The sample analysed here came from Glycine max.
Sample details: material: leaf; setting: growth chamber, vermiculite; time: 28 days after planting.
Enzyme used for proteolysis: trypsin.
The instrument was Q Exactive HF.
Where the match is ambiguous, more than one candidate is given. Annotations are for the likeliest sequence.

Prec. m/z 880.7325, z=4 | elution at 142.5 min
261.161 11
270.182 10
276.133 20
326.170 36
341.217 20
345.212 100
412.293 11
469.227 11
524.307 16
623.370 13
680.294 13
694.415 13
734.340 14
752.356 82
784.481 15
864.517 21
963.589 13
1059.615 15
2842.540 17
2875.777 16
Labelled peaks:
| m/z | ion |
|---|---|
| 345.212 | y3 |
| 326.170 | PID internal |
| 864.517 | b9 |
| 341.217 | QVL internal |
| 524.307 | PIDVV internal |
| 1059.615 | y9 |
| 784.481 | y7 |
| 623.370 | PIDVVV internal |
| 963.589 | b10 |
| 270.182 | b3 |
Suggested sequence: VGLVAPIDVVVPPGNTGLDPSQTSFFQVLNIPTK
How sure: weak
Measured neutral mass: 3518.901 Da